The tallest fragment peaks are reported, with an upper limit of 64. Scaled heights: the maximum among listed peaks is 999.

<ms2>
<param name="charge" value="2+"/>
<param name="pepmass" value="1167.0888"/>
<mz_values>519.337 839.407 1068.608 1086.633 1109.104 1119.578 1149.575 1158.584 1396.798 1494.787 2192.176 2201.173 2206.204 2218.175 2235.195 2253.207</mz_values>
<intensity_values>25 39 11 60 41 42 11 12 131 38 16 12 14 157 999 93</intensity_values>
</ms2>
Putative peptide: GPIAQWADGAIS(ph)PNGHR(+6)PQLR(+6) 60%
Fragment ions:
| m/z | ion |
|---|---|
| 519.337 | y4 |
| 1086.633 | y9 |
| 1494.787 | y13 |
| 839.407 | b8 |
| 1396.798 | y13-H3PO4 |
| 1149.575 | b12-H3PO4 |
| 1158.584 | p-NH3(2+) |

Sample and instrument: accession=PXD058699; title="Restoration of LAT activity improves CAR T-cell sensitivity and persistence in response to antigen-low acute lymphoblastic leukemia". Source organism: Homo sapiens. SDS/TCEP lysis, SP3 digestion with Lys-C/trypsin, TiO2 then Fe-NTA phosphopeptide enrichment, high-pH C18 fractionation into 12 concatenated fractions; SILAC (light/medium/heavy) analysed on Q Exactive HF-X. For digestion, trypsin was used. MS instrument: Q Exactive HF-X. Fragments with a clear isotope pattern were recalculated as singly charged ions.